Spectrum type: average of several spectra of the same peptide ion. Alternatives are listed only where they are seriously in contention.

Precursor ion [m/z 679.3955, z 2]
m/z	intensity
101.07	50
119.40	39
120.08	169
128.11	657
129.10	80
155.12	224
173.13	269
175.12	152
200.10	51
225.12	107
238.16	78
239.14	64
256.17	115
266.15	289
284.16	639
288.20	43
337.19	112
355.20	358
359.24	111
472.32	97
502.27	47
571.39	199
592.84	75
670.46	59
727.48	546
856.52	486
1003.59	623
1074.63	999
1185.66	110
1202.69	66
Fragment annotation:
175.12 y1 +R
288.20 y2 +I
359.24 y3 +A
472.32 y4 +I
571.39 y5 +V
670.46 y6 +V
727.48 y7 +G
856.52 y8 +E
1003.59 y9 +F
1074.63 y10 +A
1202.69 y11 +Q
284.16 b2 +[Acetyl]-LQ
355.20 b3 +A
502.27 b4 +F
1185.66 y11-NH3
592.84 y11-H2O 2+
266.15 b2-H2O
337.19 b3-H2O
128.11 a1
256.17 a2
200.10 QA internal
101.07 Q immonium
120.08 F immonium
Best hit: [Acetyl]-LQAFEGVVIAIR, 99%
Calculated monoisotopic mass: 1356.7765 Da | Intensity explained: 88% | Taxon: Escherichia coli

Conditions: Sampled organism(s): Escherichia coli. MS/MS fragmentation: HCD.